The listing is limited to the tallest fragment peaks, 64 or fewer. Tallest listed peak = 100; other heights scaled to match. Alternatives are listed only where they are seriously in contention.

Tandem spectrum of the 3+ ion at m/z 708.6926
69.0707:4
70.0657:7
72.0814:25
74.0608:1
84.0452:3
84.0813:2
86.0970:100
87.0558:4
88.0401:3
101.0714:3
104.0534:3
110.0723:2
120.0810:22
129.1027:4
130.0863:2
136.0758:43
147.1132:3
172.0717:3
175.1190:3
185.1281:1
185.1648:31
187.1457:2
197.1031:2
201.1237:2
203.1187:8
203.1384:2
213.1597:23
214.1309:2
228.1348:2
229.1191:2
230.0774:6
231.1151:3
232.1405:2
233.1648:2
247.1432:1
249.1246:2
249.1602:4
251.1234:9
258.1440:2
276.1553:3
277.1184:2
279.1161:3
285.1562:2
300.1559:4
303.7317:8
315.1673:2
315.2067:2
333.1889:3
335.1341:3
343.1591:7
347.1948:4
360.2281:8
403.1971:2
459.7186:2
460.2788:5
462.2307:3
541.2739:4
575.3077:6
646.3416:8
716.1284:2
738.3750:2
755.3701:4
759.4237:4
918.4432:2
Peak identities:
70.0657  immonium P
72.0814  immonium V
74.0608  y(1)^2
84.0452  immonium E-H2O
84.0813  immonium K-NH3
86.0970  immonium L/I
87.0558  immonium N
88.0401  immonium D
129.1027  y(1)-H2O
130.0863  y(1)-NH3
136.0758  immonium Y
147.1132  y(1)
172.0717  internal NG
185.1281  internal LA
197.1031  b(2)-NH3
201.1237  internal EV-CO
214.1309  b(2)
228.1348  internal IN
229.1191  internal EV
258.1440  y(2)-H2O
276.1553  y(2)
285.1562  internal ING
300.1559  internal LAD
335.1341  internal NGY
347.1948  y(3)
459.7186  b(8)^2
460.2788  y(4)
541.2739  b(5)
575.3077  y(5)
646.3416  y(6)
755.3701  b(7)
759.4237  y(7)
918.4432  b(8)
Best hit: GRPTEVDYINGYLADLAEK
Confidence: 99%
Competing matches: n/a
Molecular formula: C94H146N24O32 | Calculated monoisotopic mass: 2123.0535 Da | Precursor error: +1.2 ppm | Cleavages seen: 11 of 18 | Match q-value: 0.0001 | From protein: 2-dehydropantoate 2-reductase (FTRO_0070590, A0A3F3H0X3) | Position in protein: 272-290 | Measured neutral mass: 2123.056 Da | Residues whose order the peaks leave open: G1-R2, P3-E5, V6-D7, I9-Y12
Apparently also in the isolation window: IVFMADYLETGR, 2+, precursor 707.86. Ions: y(1) 175.1190, b(2) 213.1597, y(2) 232.1405, y(3) 333.1889, b(3) 360.2281, y(4) 462.2307, y(6) 738.3750

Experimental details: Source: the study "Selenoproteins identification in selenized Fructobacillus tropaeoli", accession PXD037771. The origin of the sample is Fructobacillus tropaeoli. Conditions of this sample: strain: CRL 2034; material: cell-free extract; medium: MRSf; time: 24 h growth; extract: size-exclusion chromatography selenium peak fraction, trypsin digest. Proteins were subjected to digestion with trypsin. Tandem mass spectra were obtained on Q Exactive HF by means of HCD fragmentation.